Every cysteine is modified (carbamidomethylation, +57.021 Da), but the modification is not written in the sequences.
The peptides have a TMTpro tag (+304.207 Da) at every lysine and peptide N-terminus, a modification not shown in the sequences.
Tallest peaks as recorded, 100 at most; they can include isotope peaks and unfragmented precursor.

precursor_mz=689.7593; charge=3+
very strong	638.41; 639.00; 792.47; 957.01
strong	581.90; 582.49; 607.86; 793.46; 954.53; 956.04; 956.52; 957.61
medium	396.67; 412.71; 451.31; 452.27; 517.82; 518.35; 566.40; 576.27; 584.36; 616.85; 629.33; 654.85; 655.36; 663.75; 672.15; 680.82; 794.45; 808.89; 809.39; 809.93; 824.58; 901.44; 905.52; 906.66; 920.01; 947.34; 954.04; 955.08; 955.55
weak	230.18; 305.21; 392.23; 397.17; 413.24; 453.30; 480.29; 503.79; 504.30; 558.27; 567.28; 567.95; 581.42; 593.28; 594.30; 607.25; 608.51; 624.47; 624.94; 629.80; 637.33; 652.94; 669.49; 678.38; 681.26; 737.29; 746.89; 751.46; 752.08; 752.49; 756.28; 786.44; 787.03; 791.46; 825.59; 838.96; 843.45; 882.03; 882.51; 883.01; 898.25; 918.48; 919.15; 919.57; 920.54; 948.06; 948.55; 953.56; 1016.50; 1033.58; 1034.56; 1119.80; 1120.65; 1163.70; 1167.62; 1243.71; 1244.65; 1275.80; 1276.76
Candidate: SKPLQLPEDK (confidence 99%)
Mods: only the fixed ones
Theoretical neutral mass: 2066.2557 Da
Intensity explained: 30%
Bond coverage: 7 of 9
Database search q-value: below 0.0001
From protein: Pyruvate dehydrogenase E1 component (KY5_2447, A0A291Q7I9)
Protein positions: 486-495
Measured neutral mass: 2066.256 Da
Interpreted peaks: b1 (392.23), y1 (451.31), y1 13C (452.27), y2 (566.40), y2 13C (567.28), b5++ (581.90), b6++ (638.41), y4 (792.47), y4 13C (793.46), b9++ (809.39), b2 (824.58), b2 13C (825.59), y5 (905.52), y5 13C (906.66), y6 (1033.58), b4 (1034.56), y8 (1243.71), y8 13C (1244.65), b6 (1275.80)

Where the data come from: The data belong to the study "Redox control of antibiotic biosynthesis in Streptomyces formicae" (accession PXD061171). The sample material stems from Streptomyces formicae. Sample conditions: material: whole-cell biomass; medium: SFM agar; time: 5 days growth. The protease here was trypsin. MS2 spectra: CID, acquired on Orbitrap Eclipse. The fragment scans are low resolution (about ±0.5 m/z).